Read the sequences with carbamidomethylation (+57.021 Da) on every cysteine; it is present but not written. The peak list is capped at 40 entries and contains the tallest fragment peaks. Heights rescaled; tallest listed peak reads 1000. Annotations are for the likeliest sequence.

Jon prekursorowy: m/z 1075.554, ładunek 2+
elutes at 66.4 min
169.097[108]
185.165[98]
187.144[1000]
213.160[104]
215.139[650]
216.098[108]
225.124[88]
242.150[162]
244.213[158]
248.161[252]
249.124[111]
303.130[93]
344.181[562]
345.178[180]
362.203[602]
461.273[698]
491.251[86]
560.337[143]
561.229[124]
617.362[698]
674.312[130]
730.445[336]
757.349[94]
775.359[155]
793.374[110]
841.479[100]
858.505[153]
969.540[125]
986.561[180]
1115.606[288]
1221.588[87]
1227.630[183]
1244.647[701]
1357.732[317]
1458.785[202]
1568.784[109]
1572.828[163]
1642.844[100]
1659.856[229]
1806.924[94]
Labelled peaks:
y2 +TK 248.161
y3 +N 362.203
y4 +V 461.273
y5 +V 560.337
y6 +G 617.362
y7 +L 730.445
y8 +Q 858.505
y9 +Q 986.561
y10 +E 1115.606
y11 +E 1244.647
y12 +I 1357.732
y13 +T 1458.785
y14 +N 1572.828
y15 +S 1659.856
y16 +F 1806.924
b2 +TI 215.139
b3 +E 344.181
b4 +F 491.251
b7 +SNT 793.374
y3-17 345.178
y8-17 841.479
y9-17 969.540
y11-17 1227.630
b6-18 674.312
b7-18 775.359
a2 187.144
internal NT 216.098
internal QL 242.150
internal SNT 303.130
Call: TIEFSNTIEEQQLGVVNTK
Conf.: 0.99
Elemental formula: C93H152N24O34
Share of listed intensity explained: 88%
Neutral mass: 2149.093 Da
Order not shown by the fragments: T1-I2, T18-K19

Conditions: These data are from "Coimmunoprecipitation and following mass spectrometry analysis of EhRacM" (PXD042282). In terms of species, the sample is from Entamoeba histolytica HM-1:IMSS. The sample: strain: HM-1:IMSS; material: trophozoites; genotype: empty vector (pEhEx-HA mock); treatment: DSP crosslinking; medium: BIS medium; extract: anti-HA co-immunoprecipitation eluate. Proteins were proteolysed with trypsin. Recorded on Orbitrap Fusion Lumos.